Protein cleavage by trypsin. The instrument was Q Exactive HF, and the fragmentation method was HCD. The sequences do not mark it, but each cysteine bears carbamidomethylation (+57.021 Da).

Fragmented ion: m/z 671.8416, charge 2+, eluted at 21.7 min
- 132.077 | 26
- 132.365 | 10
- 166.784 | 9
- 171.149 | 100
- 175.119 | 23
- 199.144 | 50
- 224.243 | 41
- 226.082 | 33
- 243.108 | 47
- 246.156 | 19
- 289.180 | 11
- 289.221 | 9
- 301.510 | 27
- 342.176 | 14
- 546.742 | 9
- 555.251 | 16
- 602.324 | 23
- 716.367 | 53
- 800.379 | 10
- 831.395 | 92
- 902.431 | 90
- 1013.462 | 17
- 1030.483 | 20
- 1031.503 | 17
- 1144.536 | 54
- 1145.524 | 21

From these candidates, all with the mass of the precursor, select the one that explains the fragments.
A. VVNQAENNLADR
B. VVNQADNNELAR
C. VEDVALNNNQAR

Option: B; peptide: VVNQADNNELAR. Matched ions (b and y): 6 for A, 9 for B and 2 for C.

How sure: 0.99
Marked peaks:
175.12  y1
246.16  y2
602.32  y5
716.37  y6
831.40  y7
902.43  y8
1030.48  y9
1144.54  y10
199.14  b2
1013.46  y9-17
171.15  a2
243.11  int. NQ
342.18  int. VNQ